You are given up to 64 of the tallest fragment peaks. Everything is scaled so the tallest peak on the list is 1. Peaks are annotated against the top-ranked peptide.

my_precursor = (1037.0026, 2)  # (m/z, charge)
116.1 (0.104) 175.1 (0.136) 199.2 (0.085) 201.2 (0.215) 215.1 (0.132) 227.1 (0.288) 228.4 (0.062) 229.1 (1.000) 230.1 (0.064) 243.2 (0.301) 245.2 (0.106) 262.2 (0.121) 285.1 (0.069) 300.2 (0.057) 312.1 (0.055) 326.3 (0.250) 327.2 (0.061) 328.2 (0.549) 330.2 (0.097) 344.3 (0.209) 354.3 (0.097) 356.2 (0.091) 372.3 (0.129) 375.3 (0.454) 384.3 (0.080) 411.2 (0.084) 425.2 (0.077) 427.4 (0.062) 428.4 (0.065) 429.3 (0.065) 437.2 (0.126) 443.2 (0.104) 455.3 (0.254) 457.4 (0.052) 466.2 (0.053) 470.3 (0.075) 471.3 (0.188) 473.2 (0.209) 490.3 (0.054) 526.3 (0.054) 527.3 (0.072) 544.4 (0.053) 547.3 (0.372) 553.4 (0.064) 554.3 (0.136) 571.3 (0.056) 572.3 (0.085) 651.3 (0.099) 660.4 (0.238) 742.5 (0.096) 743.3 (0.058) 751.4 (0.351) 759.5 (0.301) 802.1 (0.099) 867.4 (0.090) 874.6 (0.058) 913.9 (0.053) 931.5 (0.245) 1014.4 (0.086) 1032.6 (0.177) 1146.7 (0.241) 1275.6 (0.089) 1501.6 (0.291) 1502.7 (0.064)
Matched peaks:
y1 +R: 175.1
y2 +S: 262.2
y3 +L: 375.3
y4 +D: 490.3
y5 +G: 547.3
y6 +I: 660.4
y7 +V: 759.5
y8 +D: 874.6
y9 +G: 931.5
y9^2: 466.2
y10 +T: 1032.6
y11 +N: 1146.7
y12 +E: 1275.6
y14 +PE: 1501.6
y14^2: 751.4
y15^2 +T: 802.1
b2 +VE: 229.1
b3 +V: 328.2
b4 +E[Methyl]: 471.3
b5 +T: 572.3
y2-17: 245.2
y4-17: 473.2
y9-18^2: 457.4
b5-18: 554.3
b6-18: 651.3
a2: 201.2
a3: 300.2
a4: 443.2
a5: 544.4
y14-18^2 or y7-17: 742.5
y14+i: 1502.7
ID: VEVE[Methyl]TPEENTGDVIGDLSR
Estimated probability: 90%
Chemical formula: C86H141N23O36
Error: -0.1 ppm
Explained intensity: 64%
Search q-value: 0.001
Order not fixed by the main ion series: V1-E2, P6-E7

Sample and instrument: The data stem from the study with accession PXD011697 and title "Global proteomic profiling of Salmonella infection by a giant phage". Sample: Salmonella phage SPN3US. Sample details: material: cells; medium: M9CA medium with glucose. Protease for the digest: trypsin. The instrument was Orbitrap Fusion Lumos. Fragment tolerance: 0.5 m/z.